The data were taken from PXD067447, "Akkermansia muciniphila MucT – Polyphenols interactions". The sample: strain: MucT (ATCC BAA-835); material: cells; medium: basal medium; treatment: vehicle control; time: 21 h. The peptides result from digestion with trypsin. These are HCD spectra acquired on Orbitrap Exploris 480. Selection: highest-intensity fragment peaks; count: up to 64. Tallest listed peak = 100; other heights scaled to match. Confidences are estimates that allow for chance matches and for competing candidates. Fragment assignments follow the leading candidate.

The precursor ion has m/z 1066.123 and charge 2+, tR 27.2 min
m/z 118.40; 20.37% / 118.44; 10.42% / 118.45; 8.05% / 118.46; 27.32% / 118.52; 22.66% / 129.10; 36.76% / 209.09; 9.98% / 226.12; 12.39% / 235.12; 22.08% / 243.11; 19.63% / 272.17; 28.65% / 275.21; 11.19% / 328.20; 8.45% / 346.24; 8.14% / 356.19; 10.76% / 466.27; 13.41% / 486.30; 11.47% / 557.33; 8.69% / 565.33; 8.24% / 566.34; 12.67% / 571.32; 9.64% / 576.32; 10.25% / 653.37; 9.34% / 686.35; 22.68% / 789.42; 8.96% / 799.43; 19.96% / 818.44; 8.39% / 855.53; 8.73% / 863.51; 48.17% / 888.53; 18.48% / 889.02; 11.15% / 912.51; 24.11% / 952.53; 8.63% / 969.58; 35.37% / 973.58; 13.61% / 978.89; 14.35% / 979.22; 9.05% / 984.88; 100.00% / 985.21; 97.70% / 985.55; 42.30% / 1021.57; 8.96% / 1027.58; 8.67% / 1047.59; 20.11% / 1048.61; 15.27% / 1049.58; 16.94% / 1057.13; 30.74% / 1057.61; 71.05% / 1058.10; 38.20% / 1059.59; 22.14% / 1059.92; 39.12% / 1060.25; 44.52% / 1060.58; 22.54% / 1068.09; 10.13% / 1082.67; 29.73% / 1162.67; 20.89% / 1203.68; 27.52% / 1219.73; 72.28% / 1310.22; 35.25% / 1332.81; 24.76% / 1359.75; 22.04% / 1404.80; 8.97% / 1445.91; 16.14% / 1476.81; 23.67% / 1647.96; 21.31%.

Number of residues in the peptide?
19 residues in total.

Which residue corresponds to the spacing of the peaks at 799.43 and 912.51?
The interval measures 113.08 and matches leucine or isoleucine (L/I), residue mass 113.08.

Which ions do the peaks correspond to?
243.11,b3
272.17,y2
328.20,a4
356.19,b4
486.30,y4
571.32,b6
686.35,b7
799.43,b8
855.53,y7
888.53,y15(2+)
912.51,b9
969.58,y8
973.58,y17(2+)
1049.58,b10
1057.13,precursor-H2O(2+)
1057.61,precursor-NH3(2+)
1082.67,y9
1162.67,b11
1219.73,y10
1332.81,y11
1445.91,y12
1647.96,y14

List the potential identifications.
  ANGLKSDLIHINQKLTIPR | 99%

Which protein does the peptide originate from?
Peptidoglycan-binding LysM (Amuc_0821, B2UQB9), residues 144 to 162.

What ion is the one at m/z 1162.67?
The peak at m/z 1162.67 is assigned to b11, which represents the first 11 residues (ANGLKSDLIHI), charge 1+.

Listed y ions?
y2, y4, y7, y8, y9, y10, y11, y12, y14, y15 and y17.

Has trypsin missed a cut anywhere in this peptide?
After K5 and K14; 2 in total.